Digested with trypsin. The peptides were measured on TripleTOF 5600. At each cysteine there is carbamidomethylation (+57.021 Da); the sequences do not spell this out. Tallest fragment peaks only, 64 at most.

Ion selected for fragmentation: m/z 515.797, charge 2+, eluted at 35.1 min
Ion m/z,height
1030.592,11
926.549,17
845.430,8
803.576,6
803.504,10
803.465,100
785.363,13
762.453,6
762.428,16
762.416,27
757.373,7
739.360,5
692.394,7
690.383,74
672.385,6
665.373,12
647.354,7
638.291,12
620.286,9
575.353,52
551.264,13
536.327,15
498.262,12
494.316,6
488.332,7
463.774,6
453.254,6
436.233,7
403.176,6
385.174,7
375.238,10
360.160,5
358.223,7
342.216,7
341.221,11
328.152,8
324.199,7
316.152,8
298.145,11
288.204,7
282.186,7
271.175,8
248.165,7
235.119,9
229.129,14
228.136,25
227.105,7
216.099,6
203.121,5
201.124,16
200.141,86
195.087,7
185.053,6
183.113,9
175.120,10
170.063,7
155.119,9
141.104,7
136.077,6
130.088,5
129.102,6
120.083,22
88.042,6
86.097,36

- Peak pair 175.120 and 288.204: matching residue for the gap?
  Difference 113.084, in line with leucine or isoleucine (L/I) (residue mass 113.084).

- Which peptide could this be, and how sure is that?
  - NLLDSLSIR | 95%

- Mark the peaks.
  86.097 -> L/I immonium | 175.120 -> y1 | 183.113 -> internal SL-H2O | 200.141 -> a2 | 201.124 -> internal SL | 228.136 -> b2 | 271.175 -> y2-NH3 | 288.204 -> y2 | 316.152 -> internal LDS | 341.221 -> b3 | 375.238 -> y3 | 575.353 -> y5 | 690.383 -> y6 | 803.465 -> y7 | 1030.592 -> p

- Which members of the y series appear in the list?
  y1, y2, y3, y5, y6 and y7.

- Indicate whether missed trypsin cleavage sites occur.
  Missed cleavages: none.

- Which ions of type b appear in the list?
  b2 and b3.

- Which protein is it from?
  Spectrin beta chain, non-erythrocytic 1 (SPTBN1_2, A0A922LHJ5), residues 768 to 776.